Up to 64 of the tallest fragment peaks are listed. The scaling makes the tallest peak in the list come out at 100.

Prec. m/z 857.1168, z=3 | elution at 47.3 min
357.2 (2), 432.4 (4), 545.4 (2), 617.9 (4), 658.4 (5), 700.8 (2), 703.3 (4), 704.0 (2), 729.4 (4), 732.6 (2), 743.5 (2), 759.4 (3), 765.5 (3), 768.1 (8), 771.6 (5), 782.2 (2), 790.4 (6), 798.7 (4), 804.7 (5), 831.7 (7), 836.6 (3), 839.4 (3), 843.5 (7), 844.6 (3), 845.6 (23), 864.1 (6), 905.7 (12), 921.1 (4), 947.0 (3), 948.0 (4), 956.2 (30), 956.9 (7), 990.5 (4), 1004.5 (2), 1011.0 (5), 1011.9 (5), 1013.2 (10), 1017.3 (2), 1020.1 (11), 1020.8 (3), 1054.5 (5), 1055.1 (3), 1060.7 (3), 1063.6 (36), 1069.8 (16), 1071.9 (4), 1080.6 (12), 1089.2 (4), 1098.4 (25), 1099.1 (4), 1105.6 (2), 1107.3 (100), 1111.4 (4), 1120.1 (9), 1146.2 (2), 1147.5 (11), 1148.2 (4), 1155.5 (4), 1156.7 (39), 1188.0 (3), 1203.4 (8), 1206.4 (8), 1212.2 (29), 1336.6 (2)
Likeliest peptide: GTVVSSQTFQEGDKDFNAILTALK
How sure: 0.99
Modifications: none; Elemental formula: C113H181N29O39; Calculated mass: 2568.3071 Da; Precursor mass error: +8.3 ppm; Explained intensity: 70%; Cleavages seen: 18 of 23; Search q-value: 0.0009; Protein's organism: Lactiplantibacillus plantarum; Order not shown by the fragments: G1-T2, F9-Q10, E11-D13, A22-L23
Annotation:
y20++: 1107.3
y21++: 1156.7
y19++: 1063.6
y17++: 956.2
b23++: 1212.2
y20-H2O++ or y20-NH3++: 1098.4
b20++: 1069.8
y16++: 905.7
b11-NH3+ or y21-H2O++: 1147.5
y18++: 1020.1
b19++: 1013.2
b21++: 1120.1
y14++: 768.1
y22++: 1206.4
y8+: 843.5
b15++: 790.4
b16++: 864.1
y6+: 658.4
y7+: 729.4
b17++: 921.1
y9+: 990.5
y4+: 432.4
y8+ iso1: 844.6
y10+: 1105.6
y5+: 545.4
b13+: 1336.6
b4+: 357.2

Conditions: This sample is of Lactiplantibacillus plantarum WCFS1 origin. Protease used: trypsin. Peptides were fragmented with CID and the spectra were recorded on LTQ Orbitrap. Fragment m/z values are accurate only to about 0.5.